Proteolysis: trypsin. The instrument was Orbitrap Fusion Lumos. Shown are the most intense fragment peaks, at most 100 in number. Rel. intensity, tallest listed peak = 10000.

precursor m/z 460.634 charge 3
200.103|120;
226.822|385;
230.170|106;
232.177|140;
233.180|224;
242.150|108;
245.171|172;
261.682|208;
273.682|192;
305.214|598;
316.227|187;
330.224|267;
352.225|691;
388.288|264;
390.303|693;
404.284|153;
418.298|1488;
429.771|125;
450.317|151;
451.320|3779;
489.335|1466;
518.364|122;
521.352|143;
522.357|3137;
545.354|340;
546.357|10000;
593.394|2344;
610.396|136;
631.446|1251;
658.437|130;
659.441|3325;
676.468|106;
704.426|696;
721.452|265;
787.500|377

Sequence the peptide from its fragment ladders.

Precursor m/z = 460.634, charge = 3+, neutral mass = 1378.880 Da.

y ladder as read from the C-terminus, with water plus a proton (19.018) as the base:
y1 451.320: +432.302 = K(+304.21)
y2 522.357: +71.037 = A
y3 593.394: +71.037 = A
y4 721.452: +128.058 = Q
Gap from the last y ion to MH+: 658.44 = a gap, not read here

b ions in order from the N-terminus, measured from a proton (1.007):
b1 418.298: +417.291 = L/I with the terminal +304.21
b2 489.335: +71.037 = A
b3 546.357: +57.022 = G
b4 659.441: +113.084 = L/I
b5 787.500: +128.059 = Q
From the last b ion to the whole peptide (MH+, less water): 574.38 = a gap, not read here

The assignment is (tmtpro)-IAGIQAAK(tmtpro), and calculation gives its mass as 1378.879 Da. The mass differences alone cannot distinguish L from I.

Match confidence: 99%
Peak assignments: internal QA at 200.103, internal IQ at 242.150, y2++ at 261.682, intact tag at 305.214, a1 at 390.303, b1 at 418.298, y1 at 451.320, b2 at 489.335, a3 at 518.364, y2 at 522.357, b3 at 546.357, y3 at 593.394, a4 at 631.446, b4 at 659.441, y4-NH3 at 704.426, y4 at 721.452, b5 at 787.500